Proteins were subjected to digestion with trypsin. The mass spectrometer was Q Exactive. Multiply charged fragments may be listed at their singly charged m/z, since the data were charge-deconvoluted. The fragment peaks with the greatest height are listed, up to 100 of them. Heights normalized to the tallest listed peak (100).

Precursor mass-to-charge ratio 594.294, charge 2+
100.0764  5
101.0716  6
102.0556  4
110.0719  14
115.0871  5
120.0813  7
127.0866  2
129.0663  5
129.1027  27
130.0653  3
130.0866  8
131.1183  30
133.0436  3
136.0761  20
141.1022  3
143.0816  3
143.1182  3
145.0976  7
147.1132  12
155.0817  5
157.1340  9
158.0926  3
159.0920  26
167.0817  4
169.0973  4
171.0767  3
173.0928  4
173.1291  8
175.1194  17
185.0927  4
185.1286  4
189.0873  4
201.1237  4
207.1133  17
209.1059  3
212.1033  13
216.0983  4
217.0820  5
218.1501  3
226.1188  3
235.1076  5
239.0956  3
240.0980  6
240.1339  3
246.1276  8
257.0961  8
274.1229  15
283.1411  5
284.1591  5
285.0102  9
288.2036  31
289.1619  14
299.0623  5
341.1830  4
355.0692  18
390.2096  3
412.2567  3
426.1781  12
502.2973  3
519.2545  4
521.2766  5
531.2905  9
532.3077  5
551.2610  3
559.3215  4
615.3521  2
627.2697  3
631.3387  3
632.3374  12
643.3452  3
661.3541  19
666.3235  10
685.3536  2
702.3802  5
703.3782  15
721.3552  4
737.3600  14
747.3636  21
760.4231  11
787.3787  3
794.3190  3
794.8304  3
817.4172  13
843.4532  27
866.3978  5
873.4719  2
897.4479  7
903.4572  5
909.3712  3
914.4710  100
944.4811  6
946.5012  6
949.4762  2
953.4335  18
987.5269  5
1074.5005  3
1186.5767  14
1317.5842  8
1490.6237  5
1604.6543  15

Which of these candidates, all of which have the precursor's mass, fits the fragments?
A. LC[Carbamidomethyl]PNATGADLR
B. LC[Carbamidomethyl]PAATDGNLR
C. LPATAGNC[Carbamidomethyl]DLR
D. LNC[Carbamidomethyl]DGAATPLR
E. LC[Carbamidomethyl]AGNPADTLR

A - LC[Carbamidomethyl]PNATGADLR. The number of matched b and y ions is 9 for A, 6 for B, 3 for C, 3 for D and 5 for E.

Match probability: 0.99
Explained peaks:
y1: 175.1194
y2: 288.2036
y5: 531.2905
y6: 632.3374
y7: 703.3782
y8: 817.4172
y9: 914.4710
y10: 1074.5005
b2: 274.1229
y1-NH3: 158.0926
y9-NH3: 897.4479
a2: 246.1276
PNA internal: 283.1411
immonium C(cam): 133.0436